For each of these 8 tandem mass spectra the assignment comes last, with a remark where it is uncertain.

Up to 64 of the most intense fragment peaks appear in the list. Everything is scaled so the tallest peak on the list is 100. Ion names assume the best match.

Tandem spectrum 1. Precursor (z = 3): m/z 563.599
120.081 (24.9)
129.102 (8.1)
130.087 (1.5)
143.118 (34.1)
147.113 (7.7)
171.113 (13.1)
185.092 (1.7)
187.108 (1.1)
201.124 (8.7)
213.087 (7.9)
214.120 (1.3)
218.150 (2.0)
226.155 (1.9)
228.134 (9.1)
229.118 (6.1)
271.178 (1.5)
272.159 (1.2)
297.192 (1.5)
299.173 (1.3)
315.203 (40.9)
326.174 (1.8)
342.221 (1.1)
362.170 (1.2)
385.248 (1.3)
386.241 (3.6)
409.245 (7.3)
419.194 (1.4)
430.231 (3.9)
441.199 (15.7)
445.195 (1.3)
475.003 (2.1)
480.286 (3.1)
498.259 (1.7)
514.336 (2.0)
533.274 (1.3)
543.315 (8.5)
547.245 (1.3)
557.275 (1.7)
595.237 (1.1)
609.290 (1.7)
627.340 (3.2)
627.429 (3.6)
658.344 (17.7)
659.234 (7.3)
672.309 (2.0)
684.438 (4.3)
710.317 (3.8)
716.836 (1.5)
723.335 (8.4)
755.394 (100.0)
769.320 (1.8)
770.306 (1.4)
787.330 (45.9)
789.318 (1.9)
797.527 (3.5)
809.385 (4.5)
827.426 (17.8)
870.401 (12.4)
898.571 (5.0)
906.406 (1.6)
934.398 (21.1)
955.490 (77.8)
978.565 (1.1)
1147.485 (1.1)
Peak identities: [(120.081, "imm(F)"), (129.102, "y1-18"), (130.087, "y1-17"), (147.113, "y1"), (185.092, "int(PS)"), (201.124, "y2-17"), (213.087, "int(PD)"), (218.150, "y2"), (226.155, "b2"), (229.118, "int(DL)"), (272.159, "y5^2"), (297.192, "y3-18"), (315.203, "y3"), (326.174, "int(PDL)"), (430.231, "y4"), (441.199, "int(PDLD)"), (543.315, "y5"), (557.275, "b5"), (609.290, "int(PDLDPA)"), (658.344, "y6"), (659.234, "int(PPSM(+15.99)DD)"), (672.309, "b6"), (723.335, "b7-64"), (755.394, "y7"), (769.320, "b7-18"), (770.306, "b7-17"), (787.330, "b7"), (870.401, "b8-64"), (906.406, "a8"), (934.398, "b8")]
Proposed peptide: KPPSM(+15.99)DDFPDLDPAK, 99%

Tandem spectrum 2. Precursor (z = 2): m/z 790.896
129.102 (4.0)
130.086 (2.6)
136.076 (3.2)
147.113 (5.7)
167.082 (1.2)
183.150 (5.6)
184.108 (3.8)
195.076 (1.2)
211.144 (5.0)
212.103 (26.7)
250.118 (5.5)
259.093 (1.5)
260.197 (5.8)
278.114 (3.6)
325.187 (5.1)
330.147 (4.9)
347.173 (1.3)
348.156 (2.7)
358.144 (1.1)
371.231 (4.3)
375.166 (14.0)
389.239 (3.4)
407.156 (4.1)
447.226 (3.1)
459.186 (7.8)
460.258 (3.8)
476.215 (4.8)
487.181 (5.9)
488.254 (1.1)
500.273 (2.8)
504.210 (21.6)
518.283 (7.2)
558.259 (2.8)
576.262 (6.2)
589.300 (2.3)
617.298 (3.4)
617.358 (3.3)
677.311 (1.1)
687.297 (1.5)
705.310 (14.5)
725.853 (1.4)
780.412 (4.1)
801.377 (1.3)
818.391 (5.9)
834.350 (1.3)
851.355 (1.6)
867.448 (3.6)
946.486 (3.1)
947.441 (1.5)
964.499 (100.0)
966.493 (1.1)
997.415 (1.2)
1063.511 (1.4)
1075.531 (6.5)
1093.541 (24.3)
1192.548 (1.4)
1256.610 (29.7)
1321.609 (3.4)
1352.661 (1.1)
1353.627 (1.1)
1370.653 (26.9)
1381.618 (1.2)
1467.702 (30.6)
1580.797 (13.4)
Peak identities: [(129.102, "y1-18"), (130.086, "y1-17"), (136.076, "imm(Y)"), (147.113, "y1"), (183.150, "a2"), (184.108, "int(PN-28)"), (211.144, "b2"), (212.103, "int(PN)"), (250.118, "int(NY-28)"), (259.093, "int(EE)"), (260.197, "y2"), (278.114, "int(NY)"), (325.187, "b3"), (330.147, "int(PSY-18)"), (348.156, "int(PSY)"), (371.231, "y3-18"), (375.166, "int(PNY)"), (389.239, "y3"), (407.156, "int(NYE)"), (447.226, "int(PSYV)"), (460.258, "a4"), (488.254, "b4"), (500.273, "y4-18"), (504.210, "int(PNYE)"), (518.283, "y4"), (589.300, "a5"), (617.298, "b5"), (617.358, "y5"), (677.311, "y11-17^2"), (705.310, "int(PSYVEE)"), (780.412, "y6"), (801.377, "b7"), (867.448, "y7"), (946.486, "y8-18"), (964.499, "y8"), (1063.511, "b9"), (1075.531, "y9-18"), (1093.541, "y9"), (1192.548, "b10"), (1256.610, "y10"), (1321.609, "b11"), (1353.627, "y11-17"), (1370.653, "y11"), (1467.702, "y12"), (1580.797, "precursor")]
Proposed peptide: IPNYEPSYVEELK, 99%

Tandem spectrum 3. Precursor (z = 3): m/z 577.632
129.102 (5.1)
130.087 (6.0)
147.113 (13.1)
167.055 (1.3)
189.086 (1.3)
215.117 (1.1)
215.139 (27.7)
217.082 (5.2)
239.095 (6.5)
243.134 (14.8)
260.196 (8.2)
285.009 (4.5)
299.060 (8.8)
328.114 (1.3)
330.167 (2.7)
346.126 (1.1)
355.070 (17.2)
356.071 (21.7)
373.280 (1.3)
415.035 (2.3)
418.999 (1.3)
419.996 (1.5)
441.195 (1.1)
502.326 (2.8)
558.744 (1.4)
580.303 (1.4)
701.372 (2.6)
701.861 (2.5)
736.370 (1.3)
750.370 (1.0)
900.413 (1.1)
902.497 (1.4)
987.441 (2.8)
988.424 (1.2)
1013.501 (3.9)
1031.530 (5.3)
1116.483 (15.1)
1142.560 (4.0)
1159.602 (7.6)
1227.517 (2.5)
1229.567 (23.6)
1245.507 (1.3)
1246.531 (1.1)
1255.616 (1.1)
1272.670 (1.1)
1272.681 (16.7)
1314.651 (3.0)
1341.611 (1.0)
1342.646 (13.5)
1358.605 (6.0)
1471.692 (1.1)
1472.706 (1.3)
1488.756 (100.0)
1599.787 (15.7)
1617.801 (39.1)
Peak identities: [(129.102, "y1-18"), (130.087, "y1-17"), (147.113, "y1"), (189.086, "int(ES-28)"), (215.139, "a2"), (217.082, "int(ES)"), (243.134, "b2"), (260.196, "y2"), (328.114, "int(ESE-18)"), (330.167, "b3"), (346.126, "int(ESE)"), (373.280, "y3"), (441.195, "b4-18"), (502.326, "y4"), (580.303, "y9^2"), (701.372, "y11^2"), (736.370, "y12-17^2"), (902.497, "y7"), (1031.530, "y8"), (1142.560, "y9-17"), (1159.602, "y9"), (1229.567, "b10"), (1272.681, "y10"), (1358.605, "b11"), (1471.692, "b12"), (1472.706, "b12 M+1"), (1488.756, "y12"), (1599.787, "y13-18"), (1617.801, "y13")]
Proposed peptide: LESEIQEERDELIK, 99%

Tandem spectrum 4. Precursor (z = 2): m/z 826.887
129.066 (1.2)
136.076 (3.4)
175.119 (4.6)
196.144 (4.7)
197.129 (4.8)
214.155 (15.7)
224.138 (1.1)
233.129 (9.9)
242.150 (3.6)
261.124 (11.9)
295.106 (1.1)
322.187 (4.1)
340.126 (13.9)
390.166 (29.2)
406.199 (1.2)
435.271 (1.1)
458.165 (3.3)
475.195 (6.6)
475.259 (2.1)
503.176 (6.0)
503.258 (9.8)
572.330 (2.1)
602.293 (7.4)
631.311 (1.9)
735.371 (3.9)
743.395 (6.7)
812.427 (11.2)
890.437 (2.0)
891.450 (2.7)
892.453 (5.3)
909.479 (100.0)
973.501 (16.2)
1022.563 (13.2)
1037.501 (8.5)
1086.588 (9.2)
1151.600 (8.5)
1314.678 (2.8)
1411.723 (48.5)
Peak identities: [(136.076, "imm(Y)"), (175.119, "y1"), (322.187, "y2"), (340.126, "b3"), (435.271, "y3"), (572.330, "y4"), (743.395, "y6"), (890.437, "y7"), (973.501, "y8-64"), (1037.501, "y8"), (1086.588, "y9-64")]
Proposed peptide: (-17.03)-QNNYLFM(+15.99)GNHIFR, 90%

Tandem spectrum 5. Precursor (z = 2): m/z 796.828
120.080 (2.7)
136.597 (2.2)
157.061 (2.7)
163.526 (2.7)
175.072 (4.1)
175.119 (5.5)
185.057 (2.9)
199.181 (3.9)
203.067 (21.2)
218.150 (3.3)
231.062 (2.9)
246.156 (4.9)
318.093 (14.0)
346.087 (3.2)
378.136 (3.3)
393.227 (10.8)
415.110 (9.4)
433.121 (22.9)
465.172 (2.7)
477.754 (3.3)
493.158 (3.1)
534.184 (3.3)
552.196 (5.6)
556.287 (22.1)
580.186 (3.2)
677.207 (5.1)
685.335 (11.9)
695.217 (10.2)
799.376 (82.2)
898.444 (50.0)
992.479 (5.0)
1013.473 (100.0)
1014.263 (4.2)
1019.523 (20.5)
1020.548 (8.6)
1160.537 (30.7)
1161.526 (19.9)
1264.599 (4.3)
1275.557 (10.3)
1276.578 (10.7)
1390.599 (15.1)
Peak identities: [(120.080, "imm(F)"), (175.072, "a2"), (175.119, "y1"), (185.057, "b2-18"), (203.067, "b2"), (231.062, "int(DD)"), (246.156, "y2"), (318.093, "b3"), (346.087, "int(DDD)"), (393.227, "y3"), (415.110, "b4-18"), (433.121, "b4"), (493.158, "int(DDDF)"), (552.196, "a5"), (556.287, "y4"), (580.186, "b5"), (677.207, "b6-18"), (685.335, "y5"), (695.217, "b6"), (799.376, "y6"), (898.444, "y7"), (1013.473, "y8"), (1160.537, "y9"), (1275.557, "y10"), (1390.599, "y11")]
Proposed peptide: SDDDFDVNEYFAR, 99%

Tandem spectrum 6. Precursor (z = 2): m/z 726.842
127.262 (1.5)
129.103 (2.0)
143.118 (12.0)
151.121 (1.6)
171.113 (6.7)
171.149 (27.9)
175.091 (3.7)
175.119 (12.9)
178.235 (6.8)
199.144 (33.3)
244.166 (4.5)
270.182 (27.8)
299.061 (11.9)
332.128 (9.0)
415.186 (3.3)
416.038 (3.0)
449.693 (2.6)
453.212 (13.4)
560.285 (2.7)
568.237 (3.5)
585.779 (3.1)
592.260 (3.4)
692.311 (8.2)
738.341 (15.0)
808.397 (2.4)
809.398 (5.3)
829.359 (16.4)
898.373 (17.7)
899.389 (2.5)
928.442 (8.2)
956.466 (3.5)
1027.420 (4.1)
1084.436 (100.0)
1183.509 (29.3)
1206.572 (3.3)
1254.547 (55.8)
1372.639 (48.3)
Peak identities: [(143.118, "int(VA-28)"), (171.113, "int(VA)"), (171.149, "a2"), (175.119, "y1"), (199.144, "b2"), (270.182, "b3"), (449.693, "y7^2"), (453.212, "y3"), (568.237, "y4"), (592.260, "y10^2"), (738.341, "y6"), (898.373, "y7"), (1027.420, "y8"), (1084.436, "y9"), (1183.509, "y10"), (1254.547, "y11")]
Proposed peptide: VVAVGEC(+57.02)GLDYDR, 99%

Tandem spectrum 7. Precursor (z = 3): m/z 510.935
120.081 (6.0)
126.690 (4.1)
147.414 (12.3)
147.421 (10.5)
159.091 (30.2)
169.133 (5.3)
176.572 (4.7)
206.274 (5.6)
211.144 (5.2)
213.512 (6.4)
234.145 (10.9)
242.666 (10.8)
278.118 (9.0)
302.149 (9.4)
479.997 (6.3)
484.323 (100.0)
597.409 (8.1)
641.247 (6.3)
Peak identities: [(159.091, "imm(W)"), (211.144, "int(LP)"), (242.666, "y4^2"), (484.323, "y4"), (597.409, "y5")]
Proposed peptide: EQASSSSAWLPVLR, 60% / other, 40%

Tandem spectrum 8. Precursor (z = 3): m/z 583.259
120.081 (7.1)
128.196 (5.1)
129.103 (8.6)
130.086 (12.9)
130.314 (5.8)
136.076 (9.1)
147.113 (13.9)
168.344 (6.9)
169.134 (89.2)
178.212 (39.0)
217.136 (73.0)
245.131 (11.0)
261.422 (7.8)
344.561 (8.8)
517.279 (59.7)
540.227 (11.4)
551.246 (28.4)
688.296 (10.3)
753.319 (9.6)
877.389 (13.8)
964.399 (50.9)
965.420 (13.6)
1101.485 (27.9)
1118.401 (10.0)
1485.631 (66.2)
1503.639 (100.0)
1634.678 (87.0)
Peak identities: [(129.103, "y1-18"), (130.086, "y1-17"), (147.113, "y1"), (217.136, "a2"), (245.131, "b2"), (517.279, "y4"), (540.227, "int(EC(+57.02)LH)"), (551.246, "y9^2"), (877.389, "y7"), (1101.485, "y9"), (1485.631, "y12-18"), (1503.639, "y12"), (1634.678, "y13")]
Proposed peptide: LMEC(+57.02)LHSAC(+57.02)EPC(+57.02)IK, 90%

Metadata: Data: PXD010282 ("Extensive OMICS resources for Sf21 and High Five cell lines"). The study covers Spodoptera frugiperda and Trichoplusia ni. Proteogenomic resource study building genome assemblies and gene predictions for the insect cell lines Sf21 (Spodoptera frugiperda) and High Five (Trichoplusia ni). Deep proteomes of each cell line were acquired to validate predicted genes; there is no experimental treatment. enzyme=trypsin. Multiply charged fragments may be listed at their singly charged m/z, since the data were charge-deconvoluted.